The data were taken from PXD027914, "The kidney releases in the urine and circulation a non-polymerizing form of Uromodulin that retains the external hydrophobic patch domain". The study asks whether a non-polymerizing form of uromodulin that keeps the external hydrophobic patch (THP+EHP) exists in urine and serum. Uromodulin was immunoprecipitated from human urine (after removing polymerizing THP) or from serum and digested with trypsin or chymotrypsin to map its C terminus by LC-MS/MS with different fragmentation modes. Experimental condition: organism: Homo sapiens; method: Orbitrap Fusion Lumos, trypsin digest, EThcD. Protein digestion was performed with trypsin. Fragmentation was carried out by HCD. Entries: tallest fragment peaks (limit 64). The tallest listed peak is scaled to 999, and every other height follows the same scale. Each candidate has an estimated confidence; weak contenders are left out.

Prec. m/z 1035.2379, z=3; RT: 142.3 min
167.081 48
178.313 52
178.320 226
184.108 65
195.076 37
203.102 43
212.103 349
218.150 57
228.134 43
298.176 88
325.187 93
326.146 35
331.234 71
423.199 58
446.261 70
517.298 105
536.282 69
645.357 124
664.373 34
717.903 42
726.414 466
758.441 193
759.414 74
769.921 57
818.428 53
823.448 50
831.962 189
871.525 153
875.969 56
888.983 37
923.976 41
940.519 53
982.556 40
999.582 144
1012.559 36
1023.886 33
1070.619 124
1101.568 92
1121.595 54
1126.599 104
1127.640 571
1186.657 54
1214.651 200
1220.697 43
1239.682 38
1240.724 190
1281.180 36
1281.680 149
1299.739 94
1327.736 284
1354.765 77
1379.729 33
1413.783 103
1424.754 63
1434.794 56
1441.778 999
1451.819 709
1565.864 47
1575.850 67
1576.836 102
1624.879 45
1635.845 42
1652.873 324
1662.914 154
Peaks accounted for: 218.150 (y2), 331.234 (y3), 446.261 (y4), 517.298 (y5), 645.357 (y6), 758.441 (y7), 871.525 (y8), 999.582 (y9), 1070.619 (y10), 1127.640 (y11), 1240.724 (y12), 1354.765 (y13), 1451.819 (y14), 726.414 (y14(2+)), 1565.864 (y15), 1662.914 (y16), 831.962 (y16(2+)), 888.983 (y17(2+)), 203.102 (b2), 759.414 (b6), 1101.568 (b10), 1214.651 (b11), 1327.736 (b12), 664.373 (b12(2+)), 1441.778 (b13), 769.921 (b14(2+)), 1652.873 (b15), 982.556 (y9-17), 1434.794 (y14-17), 717.903 (y14-17(2+)), 823.448 (y16-17(2+)), 298.176 (b3-18), 1424.754 (b13-17), 1635.845 (b15-17), 818.428 (b15-17(2+)), 923.976 (b17-17(2+)), 1186.657 (a11), 1299.739 (a12), 1413.783 (a13), 1624.879 (a15), 184.108 (int. NP-28), 212.103 (int. NP), 228.134 (int. LN), 325.187 (int. LNP), 326.146 (int. NPN), 423.199 (int. NPNP), 536.282 (int. PNPNL)
Proposed sequence: TTIWTRPTGSLLNPNPNLGAQLLQADLAK - tentative / TTLWTRPTGSLLNPNPNLGAQLLQADLAK - tentative
These differ only by I and L, which have the same mass.
Observed mass: 3102.692 Da